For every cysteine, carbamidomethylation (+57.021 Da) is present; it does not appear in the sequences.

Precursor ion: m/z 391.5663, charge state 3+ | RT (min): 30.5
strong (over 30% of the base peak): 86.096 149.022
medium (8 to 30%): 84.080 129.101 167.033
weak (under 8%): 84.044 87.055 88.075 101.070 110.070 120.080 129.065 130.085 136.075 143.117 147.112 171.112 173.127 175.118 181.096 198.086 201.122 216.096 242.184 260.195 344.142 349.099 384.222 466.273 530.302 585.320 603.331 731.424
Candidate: LGASLKDEVLK, 98%
Modifications: none | Monoisotopic mass: 1171.6812 Da | Precursor mass error: -3.5 ppm | Matched intensity: 42% | Bonds covered: 7 of 10 | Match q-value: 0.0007 | Cleavage: one end was not made by the enzyme
Peak annotations:
  86.096 immonium L/I
  129.101 y1-H2O
  84.080 immonium K-NH3
  147.112 y1
  130.085 y1-NH3
  143.117 a2
  171.112 b2
  260.195 y2
  731.424 y6
  603.331 y5
  216.096 int(GAS)
  530.302 y10²⁺
  344.142 int(DEV)
  466.273 y8²⁺
  84.044 immonium E-H2O
  585.320 y5-H2O
  198.086 int(GAS-H2O)
  242.184 y2-H2O

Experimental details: The peptides come from proteins digested with trypsin. MS2 fragmentation method: HCD.